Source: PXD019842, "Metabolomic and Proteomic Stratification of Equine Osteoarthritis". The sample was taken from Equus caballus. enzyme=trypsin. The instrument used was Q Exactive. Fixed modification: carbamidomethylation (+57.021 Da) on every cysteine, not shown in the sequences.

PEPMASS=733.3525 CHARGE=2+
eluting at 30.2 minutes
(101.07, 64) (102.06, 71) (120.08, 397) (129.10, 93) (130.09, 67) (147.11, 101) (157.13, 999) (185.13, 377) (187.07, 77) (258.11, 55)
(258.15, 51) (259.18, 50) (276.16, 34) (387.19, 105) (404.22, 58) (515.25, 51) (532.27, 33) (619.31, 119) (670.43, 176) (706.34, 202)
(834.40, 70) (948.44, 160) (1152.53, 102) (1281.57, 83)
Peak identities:
147.11	y1 +K
276.16	y2 +E
404.22	y3 +Q
532.27	y4 +Q
619.31	y5 +S
706.34	y6 +S
834.40	y7 +Q
948.44	y8 +N
1152.53	y10 +GF
1281.57	y11 +E
185.13	b2 +AI
129.10	y1-H2O
130.09	y1-NH3
258.15	y2-H2O
387.19	y3-NH3
515.25	y4-NH3
157.13	a2
187.07	internal EG
258.11	internal QE
101.07	Imm-Q
102.06	Imm-E
120.08	Imm-F
Suggested sequence: AIEGFNQSSQQEK
ID confidence: almost certain, 99%
Mods: none | Molecular formula: C61H96N18O24 | Theoretical neutral mass: 1464.6845 Da | Share of listed intensity explained: 94% | Protein's organism: Equus caballus | Observed mass: 1464.690 Da | Stretches of unproven order: A1-I2, G4-F5